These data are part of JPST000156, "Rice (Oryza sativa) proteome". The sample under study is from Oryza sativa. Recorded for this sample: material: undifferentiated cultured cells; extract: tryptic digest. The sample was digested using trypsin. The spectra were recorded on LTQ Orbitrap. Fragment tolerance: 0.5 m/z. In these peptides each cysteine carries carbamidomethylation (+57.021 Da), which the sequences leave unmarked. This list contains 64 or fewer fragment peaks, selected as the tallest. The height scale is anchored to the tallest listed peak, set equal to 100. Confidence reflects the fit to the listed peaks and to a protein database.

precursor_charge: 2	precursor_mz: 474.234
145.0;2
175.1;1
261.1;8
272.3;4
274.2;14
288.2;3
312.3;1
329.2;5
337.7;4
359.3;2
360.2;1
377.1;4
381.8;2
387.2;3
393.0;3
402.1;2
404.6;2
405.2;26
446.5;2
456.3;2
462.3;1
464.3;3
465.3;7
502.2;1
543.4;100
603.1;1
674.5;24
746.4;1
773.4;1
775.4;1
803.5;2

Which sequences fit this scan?
  SGEMPSALR (99%)

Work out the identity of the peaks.
543.4 -> y5, 405.2 -> b4, 674.5 -> y6, 274.2 -> b3, 465.3 -> p-H2O^2+, 337.7 -> y6^2+, 272.3 -> y5^2+, 288.2 -> y2, 387.2 -> b4-H2O, 145.0 -> b2, 359.3 -> y3, 773.4 -> b8, 502.2 -> b5